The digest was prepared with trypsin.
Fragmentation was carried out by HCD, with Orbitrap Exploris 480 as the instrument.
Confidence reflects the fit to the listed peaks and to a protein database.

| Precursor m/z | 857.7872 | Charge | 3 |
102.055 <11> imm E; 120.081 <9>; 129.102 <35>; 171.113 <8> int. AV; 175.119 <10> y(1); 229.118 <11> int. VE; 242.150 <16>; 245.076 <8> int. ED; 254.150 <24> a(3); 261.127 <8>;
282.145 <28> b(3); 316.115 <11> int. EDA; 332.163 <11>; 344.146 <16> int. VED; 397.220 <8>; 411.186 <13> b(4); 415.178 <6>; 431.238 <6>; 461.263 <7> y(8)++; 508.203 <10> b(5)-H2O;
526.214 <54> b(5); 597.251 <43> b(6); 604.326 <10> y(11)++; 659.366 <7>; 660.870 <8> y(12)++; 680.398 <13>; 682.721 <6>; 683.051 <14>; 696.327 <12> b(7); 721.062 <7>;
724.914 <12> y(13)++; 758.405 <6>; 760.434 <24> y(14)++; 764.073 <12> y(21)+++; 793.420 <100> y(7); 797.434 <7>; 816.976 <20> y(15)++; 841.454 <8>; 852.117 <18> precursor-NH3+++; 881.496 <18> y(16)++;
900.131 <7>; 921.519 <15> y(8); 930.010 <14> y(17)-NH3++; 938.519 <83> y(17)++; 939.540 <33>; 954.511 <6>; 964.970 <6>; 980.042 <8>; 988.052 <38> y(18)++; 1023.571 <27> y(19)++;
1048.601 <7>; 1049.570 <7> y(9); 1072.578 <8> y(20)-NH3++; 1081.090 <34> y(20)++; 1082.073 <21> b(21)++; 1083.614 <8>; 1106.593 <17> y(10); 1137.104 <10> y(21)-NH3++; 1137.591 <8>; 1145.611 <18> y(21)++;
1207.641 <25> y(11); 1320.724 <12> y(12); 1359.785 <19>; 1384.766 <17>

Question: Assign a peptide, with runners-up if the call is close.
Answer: (-17.03)-QAVEDAVNEIAKITGQKPSVTYAR
Assignment confidence: confident